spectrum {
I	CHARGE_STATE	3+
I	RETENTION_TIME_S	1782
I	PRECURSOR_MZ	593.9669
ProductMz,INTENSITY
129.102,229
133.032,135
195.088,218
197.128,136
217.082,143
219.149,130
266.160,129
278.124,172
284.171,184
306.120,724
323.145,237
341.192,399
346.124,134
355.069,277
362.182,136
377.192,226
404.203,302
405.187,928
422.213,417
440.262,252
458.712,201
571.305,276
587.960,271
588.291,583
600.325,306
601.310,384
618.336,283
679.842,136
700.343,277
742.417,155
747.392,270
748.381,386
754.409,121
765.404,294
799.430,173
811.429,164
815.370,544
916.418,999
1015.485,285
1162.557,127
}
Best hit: QH(+57.02)VPVFVTDEMVGHK
Probability: 0.55
Not ruled out: (+57.02)-QHVPVFVTDEMVGHK 0.15
Neutral mass: 1778.879 Da
What each peak is, taking the likeliest candidate: 129.102 -> y1-H2O+, 195.088 -> internal GH, 197.128 -> internal VP, 217.082 -> internal TD, 266.160 -> y2-H2O+, 284.171 -> y2+, 306.120 -> b2-NH3+, 323.145 -> b2+, 341.192 -> y3+, 346.124 -> internal TDE, 404.203 -> b3-H2O+, 405.187 -> b3-NH3+, 422.213 -> b3+, 440.262 -> y4+, 458.712 -> y8++, 571.305 -> y5+, 587.960 -> precursor-H2O+++, 588.291 -> precursor-NH3+++, 600.325 -> b5-H2O+, 601.310 -> b5-NH3+, 618.336 -> b5+, 679.842 -> y12++, 700.343 -> y6+, 747.392 -> b6-H2O+, 748.381 -> b6-NH3+, 765.404 -> b6+, 815.370 -> y7+, 916.418 -> y8+, 1015.485 -> y9+, 1162.557 -> y10+

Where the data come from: Recorded for this sample: method: data-dependent acquisition. The proteins were cleaved with trypsin. Fragmentation was done with HCD.